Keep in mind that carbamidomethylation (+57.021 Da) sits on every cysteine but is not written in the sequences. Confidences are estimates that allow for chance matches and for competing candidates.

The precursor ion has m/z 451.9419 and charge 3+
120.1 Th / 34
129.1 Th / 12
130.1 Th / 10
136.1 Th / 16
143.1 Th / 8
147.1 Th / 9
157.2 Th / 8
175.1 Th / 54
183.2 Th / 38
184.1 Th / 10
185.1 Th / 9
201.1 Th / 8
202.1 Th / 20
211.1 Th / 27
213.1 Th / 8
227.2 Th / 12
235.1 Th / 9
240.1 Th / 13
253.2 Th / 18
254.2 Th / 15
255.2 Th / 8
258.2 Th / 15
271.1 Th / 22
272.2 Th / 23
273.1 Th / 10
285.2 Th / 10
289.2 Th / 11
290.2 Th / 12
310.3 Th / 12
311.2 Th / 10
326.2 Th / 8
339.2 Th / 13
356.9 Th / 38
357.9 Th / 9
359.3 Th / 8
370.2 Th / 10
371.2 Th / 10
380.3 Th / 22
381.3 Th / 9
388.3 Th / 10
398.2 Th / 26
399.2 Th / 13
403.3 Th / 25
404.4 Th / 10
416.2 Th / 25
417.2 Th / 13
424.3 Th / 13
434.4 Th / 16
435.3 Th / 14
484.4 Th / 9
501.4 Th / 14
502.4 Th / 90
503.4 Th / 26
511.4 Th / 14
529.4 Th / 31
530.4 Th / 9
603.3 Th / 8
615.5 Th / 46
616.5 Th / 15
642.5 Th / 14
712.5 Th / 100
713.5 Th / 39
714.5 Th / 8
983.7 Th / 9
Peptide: ISGISALPIVLDR (99%)
Molecular formula: C61H108N16O18 | Monoisotopic mass: 1352.8028 Da | Share of listed intensity explained: 53% | Backbone bonds with an ion: 9 of 12 | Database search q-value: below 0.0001 | Species: Toxoplasma gondii | Precursor neutral mass: 1352.804 Da | Order not shown by the fragments: I1-G3, S5-A6
What each peak is:
y1	175.1
y2	290.2
y3	403.3
y4	502.4
y5	615.5
y6	712.5
y6(2+)	356.9
y9	983.7
b3	258.2
b6	529.4
b7	642.5
b8(2+)	370.2
y1-H2O	157.2
y2-H2O	272.2
y4-H2O	484.4
b2-H2O	183.2
b6-H2O	511.4
y3+i	404.4
y4+i	503.4
b6+i	530.4
y5+i	616.5
y6+i	713.5

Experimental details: The sample was obtained from Toxoplasma gondii. Isolated conoid preparation run on 12% Bis-Tris SDS-PAGE, lanes cut into three sections and pooled, in-gel trypsin digestion; 2 h gradient on C18 CSH nanocolumn, Orbitrap Eclipse OT-IT-HCD. Digested with trypsin. Tandem mass spectra were obtained on Orbitrap Eclipse. MS2 resolution: low (0.5 m/z tolerance).